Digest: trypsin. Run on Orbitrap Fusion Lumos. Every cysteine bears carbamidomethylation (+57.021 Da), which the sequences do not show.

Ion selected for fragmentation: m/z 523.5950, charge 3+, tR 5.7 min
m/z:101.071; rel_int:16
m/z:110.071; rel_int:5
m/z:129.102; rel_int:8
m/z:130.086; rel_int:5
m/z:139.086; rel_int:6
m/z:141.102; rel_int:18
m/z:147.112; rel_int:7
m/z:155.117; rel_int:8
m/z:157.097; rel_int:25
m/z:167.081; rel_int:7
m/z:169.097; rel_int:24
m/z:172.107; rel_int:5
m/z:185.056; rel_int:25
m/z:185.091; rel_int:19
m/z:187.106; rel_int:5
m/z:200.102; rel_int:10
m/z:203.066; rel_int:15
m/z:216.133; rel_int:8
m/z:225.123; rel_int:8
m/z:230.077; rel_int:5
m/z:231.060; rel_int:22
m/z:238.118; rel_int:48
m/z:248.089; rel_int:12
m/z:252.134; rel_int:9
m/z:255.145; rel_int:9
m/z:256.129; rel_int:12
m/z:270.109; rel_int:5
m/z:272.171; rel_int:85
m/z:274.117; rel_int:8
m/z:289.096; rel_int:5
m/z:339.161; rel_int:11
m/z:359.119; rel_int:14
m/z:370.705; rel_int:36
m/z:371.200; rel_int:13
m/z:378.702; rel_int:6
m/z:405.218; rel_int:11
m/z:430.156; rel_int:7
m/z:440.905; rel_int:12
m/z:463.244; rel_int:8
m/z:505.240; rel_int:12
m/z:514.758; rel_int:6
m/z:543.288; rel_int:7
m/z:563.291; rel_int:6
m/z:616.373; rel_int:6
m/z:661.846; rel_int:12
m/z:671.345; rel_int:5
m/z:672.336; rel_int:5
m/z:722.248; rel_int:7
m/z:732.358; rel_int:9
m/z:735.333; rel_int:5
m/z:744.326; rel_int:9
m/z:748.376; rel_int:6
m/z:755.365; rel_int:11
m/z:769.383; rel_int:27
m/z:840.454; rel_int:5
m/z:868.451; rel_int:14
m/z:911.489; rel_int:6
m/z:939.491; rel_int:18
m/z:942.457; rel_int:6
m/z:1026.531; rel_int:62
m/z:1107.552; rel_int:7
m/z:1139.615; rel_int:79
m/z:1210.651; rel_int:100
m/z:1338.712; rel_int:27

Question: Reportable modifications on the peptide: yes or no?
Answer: No, none.

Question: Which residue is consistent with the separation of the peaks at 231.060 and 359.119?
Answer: The two peaks differ by 128.059; this matches glutamine (Q), residue mass 128.059.

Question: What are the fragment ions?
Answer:
| m/z | ion |
|---|---|
| 272.171 | y2 +PR |
| 543.288 | y5 +AAE |
| 672.336 | y6 +E |
| 769.383 | y7 +P |
| 463.244 | y8++ +R |
| 1026.531 | y9 +T |
| 1139.615 | y10 +L |
| 1210.651 | y11 +A |
| 1338.712 | y12 +Q |
| 231.060 | b2 +DD |
| 359.119 | b3 +Q |
| 430.156 | b4 +A |
| 255.145 | y2-NH3 |
| 203.066 | a2 |
| 172.107 | int. QA-CO |
| 200.102 | int. QA |
| 101.071 | imm Q |

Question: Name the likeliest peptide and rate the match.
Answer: DDQALTRPEAAEPR
Match confidence: 99%

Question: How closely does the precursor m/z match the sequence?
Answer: Since the calculated m/z is 523.5936, the error works out to +2.6 ppm.

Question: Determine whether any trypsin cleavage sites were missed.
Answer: Missed cleavages: none.

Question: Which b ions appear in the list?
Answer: b2, b3 and b4.

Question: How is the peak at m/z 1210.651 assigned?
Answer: The peak at m/z 1210.651 comes from y11, that is, the last 11 residues (ALTRPEAAEPR), charge 1+.